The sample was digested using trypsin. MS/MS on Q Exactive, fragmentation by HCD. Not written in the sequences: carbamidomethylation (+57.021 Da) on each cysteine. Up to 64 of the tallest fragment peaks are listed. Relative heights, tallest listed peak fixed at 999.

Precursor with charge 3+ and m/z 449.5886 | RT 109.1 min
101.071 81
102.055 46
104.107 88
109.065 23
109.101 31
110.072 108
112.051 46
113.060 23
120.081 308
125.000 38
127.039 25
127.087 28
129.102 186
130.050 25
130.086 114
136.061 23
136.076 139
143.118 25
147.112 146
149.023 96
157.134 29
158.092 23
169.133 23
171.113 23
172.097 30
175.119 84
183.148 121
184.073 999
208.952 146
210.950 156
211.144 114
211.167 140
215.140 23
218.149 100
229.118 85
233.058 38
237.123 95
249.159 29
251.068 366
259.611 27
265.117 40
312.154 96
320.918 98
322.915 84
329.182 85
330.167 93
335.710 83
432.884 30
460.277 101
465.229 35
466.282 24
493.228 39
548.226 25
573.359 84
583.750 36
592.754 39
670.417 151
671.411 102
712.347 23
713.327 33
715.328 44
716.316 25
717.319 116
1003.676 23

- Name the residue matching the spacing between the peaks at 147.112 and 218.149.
  They sit 71.037 apart, and that matches alanine (A) (residue mass 71.037).

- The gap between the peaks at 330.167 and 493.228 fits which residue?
  With a residue mass of 163.063, tyrosine (Y) matches the gap of 163.061.

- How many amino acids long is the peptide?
  It contains 12 residues.

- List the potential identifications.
  LDTYIAPLLEAK (prob. 0.99)

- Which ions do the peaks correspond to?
  129.10 = y1-H2O; 670.42 = y6; 147.11 = y1; 136.08 = imm Y; 130.09 = y1-NH3; 460.28 = y4; 218.15 = y2; 312.15 = b3-H2O; 330.17 = b3; 229.12 = b2; 329.18 = y3-H2O; 573.36 = y5; 335.71 = y6++; 102.06 = imm E; 493.23 = b4

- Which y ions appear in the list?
  y1, y2, y4, y5 and y6.

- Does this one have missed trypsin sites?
  No site was missed.

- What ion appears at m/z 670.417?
  For m/z 670.417, the assignment is y6: the last 6 residues (PLLEAK), charge 1+.

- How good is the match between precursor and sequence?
  The mass error is -4.0 ppm, as the calculated m/z is 449.5904.